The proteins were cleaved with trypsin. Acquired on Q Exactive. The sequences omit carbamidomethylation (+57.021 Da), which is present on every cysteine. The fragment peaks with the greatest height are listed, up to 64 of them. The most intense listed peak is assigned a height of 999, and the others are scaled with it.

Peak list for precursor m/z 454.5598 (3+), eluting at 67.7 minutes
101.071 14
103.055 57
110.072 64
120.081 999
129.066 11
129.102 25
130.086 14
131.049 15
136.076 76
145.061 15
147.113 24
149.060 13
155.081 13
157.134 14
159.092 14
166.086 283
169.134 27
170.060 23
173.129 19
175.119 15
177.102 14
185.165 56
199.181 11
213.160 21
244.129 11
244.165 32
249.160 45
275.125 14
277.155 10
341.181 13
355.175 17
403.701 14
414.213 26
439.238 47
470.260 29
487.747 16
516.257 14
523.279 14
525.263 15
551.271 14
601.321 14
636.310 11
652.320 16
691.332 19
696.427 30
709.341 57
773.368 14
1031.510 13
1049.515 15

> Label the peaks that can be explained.
166.086: y1
277.155: b2
414.213: b3
551.271: b4
652.320: b5
709.341: b6
355.175: b6++
403.701: b7++
1049.515: b10
525.263: b10++
691.332: b6-H2O
487.747: b9-H2O++
1031.510: b10-H2O
516.257: b10-H2O++
249.160: a2
523.279: a4
145.061: internal-SG
155.081: internal-GP
244.129: internal-VSG
275.125: internal-HH
341.181: internal-GPVS
110.072: imm. H
120.081: imm. F
136.076: imm. Y

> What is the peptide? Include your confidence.
LYHHTGPVSGFF
Certainty: 0.99
Also possible: none found

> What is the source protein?
Alanine--glyoxylate aminotransferase (A0A8C4EA06), residues 297 to 308; number of other genes with the same peptide: 5.

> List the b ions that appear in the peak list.
b2, b3, b4, b5, b6, b7 and b10.